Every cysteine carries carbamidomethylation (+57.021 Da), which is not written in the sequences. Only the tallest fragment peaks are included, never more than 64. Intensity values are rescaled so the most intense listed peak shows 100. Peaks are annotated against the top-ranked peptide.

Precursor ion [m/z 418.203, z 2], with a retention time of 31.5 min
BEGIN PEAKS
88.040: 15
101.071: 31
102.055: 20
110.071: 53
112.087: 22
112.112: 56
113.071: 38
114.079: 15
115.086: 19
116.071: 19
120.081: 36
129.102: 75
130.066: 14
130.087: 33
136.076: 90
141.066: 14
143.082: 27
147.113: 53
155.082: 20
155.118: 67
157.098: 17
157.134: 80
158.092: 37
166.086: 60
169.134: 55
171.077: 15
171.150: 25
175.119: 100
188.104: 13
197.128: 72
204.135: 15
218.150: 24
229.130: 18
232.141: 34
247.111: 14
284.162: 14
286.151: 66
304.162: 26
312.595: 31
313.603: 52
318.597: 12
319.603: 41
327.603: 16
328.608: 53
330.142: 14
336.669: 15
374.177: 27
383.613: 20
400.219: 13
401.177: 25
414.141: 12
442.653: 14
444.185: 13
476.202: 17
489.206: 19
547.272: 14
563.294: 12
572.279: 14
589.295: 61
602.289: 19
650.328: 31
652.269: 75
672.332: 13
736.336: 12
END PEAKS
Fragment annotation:
- 175.119: y1+
- 232.141: y2+
- 589.295: y5+
- 736.336: y6+
- 247.111: b2+
- 158.092: y1-NH3+
- 330.142: y3-NH3+
- 672.332: y6-CH4SO+
- 88.040: imm. D
- 102.055: imm. E
- 112.087: imm. R-NH3
Peptide: VM(+15.99)LEDGR
Conf.: confident
Mods: oxidation on M2
Formula: C33H58N10O13S
Calculated monoisotopic mass: 834.3906 Da
Matched intensity: 17%
Cleavages seen: 4 of 6
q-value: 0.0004
Measured neutral mass: 834.391 Da

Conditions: The sample derives from Bombyx mori. Experimental condition: material: whole animal; time: egg, freshly laid (white); stage: egg. Protein digestion was performed with trypsin. Fragmentation by HCD; spectra measured on Orbitrap Exploris 480.